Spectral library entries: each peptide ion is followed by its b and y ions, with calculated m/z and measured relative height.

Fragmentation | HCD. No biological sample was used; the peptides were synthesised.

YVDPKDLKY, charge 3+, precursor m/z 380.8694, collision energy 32
182.081=69 = y1
263.139=55 = b2
310.176=44 = y2
333.695=6 = y5^2
378.166=41 = b3
382.221=100 = y6^2
423.260=22 = y3
439.735=2 = y7^2
489.269=1 = y8^2
538.287=27 = y4
666.382=43 = y5
763.435=12 = y6
878.462=2 = y7

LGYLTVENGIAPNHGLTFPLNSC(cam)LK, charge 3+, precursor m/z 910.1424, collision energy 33
147.113=14 = y1
171.113=23 = b2
260.197=13 = y2
334.176=100 = b3
420.228=12 = y3
447.260=7 = b4
507.260=24 = y4
548.308=6 = b5
621.302=23 = y5
693.864=15 = y12^2
734.387=4 = y6
750.885=5 = y13^2
799.411=39 = y14^2
831.439=68 = y7
834.930=36 = y15^2
891.472=6 = y16^2
919.983=18 = y17^2
977.004=16 = y18^2
978.508=24 = y8
1041.526=24 = y19^2
1079.555=20 = y9
1091.060=13 = y20^2
1141.583=32 = y21^2
1192.639=8 = y10
1198.126=6 = y22^2
1249.661=25 = y11
1279.657=4 = y23^2
1386.720=10 = y12
1597.816=20 = y14
1668.853=8 = y15

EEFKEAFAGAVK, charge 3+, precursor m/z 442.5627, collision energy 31
147.113=55 = y1
159.113=4 = y3^2
223.142=7 = y5^2
246.181=32 = y2
259.092=3 = b2
296.676=9 = y6^2
317.218=12 = y3
374.240=100 = y4
445.277=100 = y5
460.764=10 = y9^2
534.298=11 = y10^2
592.345=28 = y6
663.382=12 = y7
734.336=5 = b6
792.425=13 = y8

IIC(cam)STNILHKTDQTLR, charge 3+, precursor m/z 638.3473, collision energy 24
175.119=1 = y1
227.175=14 = b2
387.206=4 = b3
431.243=1 = y7^2
499.773=1 = y8^2
517.309=2 = y4
556.315=1 = y9^2
632.336=2 = y5
669.878=1 = y11^2
698.866=1 = b12^2
720.402=4 = y12^2
733.384=1 = y6
763.918=20 = y13^2
843.933=100 = y14^2
861.479=1 = y7
900.475=10 = y15^2
998.538=1 = y8

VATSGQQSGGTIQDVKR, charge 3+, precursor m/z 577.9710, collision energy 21
171.113=32 = b2
175.119=2 = y1
272.160=10 = b3
359.193=2 = b4
416.214=1 = b5
487.275=2 = y9^2
530.791=8 = y10^2
544.273=2 = b6
594.820=8 = y11^2
645.368=2 = y5
658.849=6 = y12^2
687.360=27 = y13^2
730.876=36 = y14^2
781.400=100 = y15^2
816.919=25 = y16^2

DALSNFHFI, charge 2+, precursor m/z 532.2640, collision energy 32
132.102=11 = y1
187.071=74 = b2
279.170=10 = y2
300.155=14 = b3
387.187=4 = b4
416.229=52 = y3
439.232=2 = y7^2
563.298=13 = y4
677.341=20 = y5
764.373=100 = y6
877.457=30 = y7

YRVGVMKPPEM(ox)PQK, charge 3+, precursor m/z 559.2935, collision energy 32
147.113=34 = y1
275.171=4 = y2
320.172=6 = b2
372.224=21 = y3
373.181=8 = y6^2
417.736=3 = b7^2
421.707=91 = y7^2
466.263=44 = b8^2
476.262=6 = b4
485.755=9 = y8^2
519.260=5 = y4
551.275=4 = y9^2
575.330=40 = b5
579.310=13 = b10^2
648.302=5 = y5
652.828=15 = b11^2
701.354=8 = b12^2
706.370=66 = b6
745.355=48 = y6
765.384=6 = b13^2
834.465=100 = b7
842.408=62 = y7
970.503=5 = y8

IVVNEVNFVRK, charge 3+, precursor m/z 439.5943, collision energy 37
147.113=14 = y1
213.160=34 = b2
303.214=12 = y2
312.228=2 = b3
332.200=4 = y5^2
381.735=5 = y6^2
402.282=18 = y3
446.256=4 = y7^2
503.277=10 = y8^2
549.351=28 = y4
552.812=4 = y9^2
555.314=4 = b5
663.394=100 = y5
762.462=60 = y6
891.505=41 = y7
1005.548=55 = y8
1104.616=3 = y9

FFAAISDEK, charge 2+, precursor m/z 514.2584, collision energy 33
147.113=8 = y1
276.155=20 = y2
295.144=43 = b2
296.153=5 = y5^2
366.181=16 = b3
367.190=3 = y7^2
391.182=10 = y3
437.218=5 = b4
440.724=1 = y8^2
478.214=32 = y4
550.302=1 = b5
591.298=22 = y5
662.336=35 = y6
733.373=100 = y7
880.441=18 = y8

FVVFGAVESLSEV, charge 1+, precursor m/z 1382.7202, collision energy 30
247.144=43 = b2
346.213=44 = b3
550.302=17 = b5
621.340=100 = b6
720.408=43 = b7
849.451=11 = b8
890.447=6 = y9
936.483=10 = b9

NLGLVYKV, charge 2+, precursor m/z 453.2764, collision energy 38
118.086=12 = y1
228.134=67 = b2
246.181=100 = y2
285.156=28 = b3
398.240=5 = b4
409.245=49 = y3
508.313=13 = y4
621.397=3 = y5
678.419=15 = y6